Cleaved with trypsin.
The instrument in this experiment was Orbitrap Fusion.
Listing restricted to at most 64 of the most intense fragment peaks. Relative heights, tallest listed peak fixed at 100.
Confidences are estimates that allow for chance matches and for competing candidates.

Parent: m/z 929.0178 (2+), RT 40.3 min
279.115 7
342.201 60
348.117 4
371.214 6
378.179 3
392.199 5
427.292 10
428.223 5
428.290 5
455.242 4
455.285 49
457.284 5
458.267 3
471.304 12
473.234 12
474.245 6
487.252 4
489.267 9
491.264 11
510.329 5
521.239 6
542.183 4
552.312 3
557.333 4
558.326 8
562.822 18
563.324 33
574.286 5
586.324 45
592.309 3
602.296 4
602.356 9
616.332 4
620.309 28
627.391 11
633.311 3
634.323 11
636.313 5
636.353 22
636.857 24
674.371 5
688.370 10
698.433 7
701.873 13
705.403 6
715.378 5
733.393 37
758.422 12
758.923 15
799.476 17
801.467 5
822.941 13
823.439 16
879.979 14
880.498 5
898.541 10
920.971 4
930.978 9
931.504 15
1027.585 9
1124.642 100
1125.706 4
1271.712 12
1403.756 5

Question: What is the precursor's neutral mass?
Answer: 1856.021 Da, calculated as (m/z − 1.00728) × 2.

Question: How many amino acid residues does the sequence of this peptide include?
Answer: 17 residues long.

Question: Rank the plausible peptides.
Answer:
- VLEIMFPEVTAGVKPAR | 99%

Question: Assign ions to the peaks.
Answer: 279.115 (int. MF) | 342.201 (b3) | 392.199 (int. IMF) | 427.292 (a4) | 455.285 (b4) | 471.304 (y4) | 473.234 (int. FPEV) | 521.239 (int. EIMF) | 558.326 (a5) | 562.822 (y11++) | 586.324 (b5) | 627.391 (y6) | 636.353 (y12++) | 636.857 (y12++ isotope) | 698.433 (y7) | 701.873 (y13++) | 715.378 (b6-H2O) | 733.393 (b6) | 758.422 (y14++) | 758.923 (y14++ isotope) | 799.476 (y8) | 822.941 (y15++) | 823.439 (y15++ isotope) | 898.541 (y9) | 1027.585 (y10) | 1124.642 (y11) | 1271.712 (y12)

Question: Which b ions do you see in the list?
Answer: b3, b4, b5 and b6.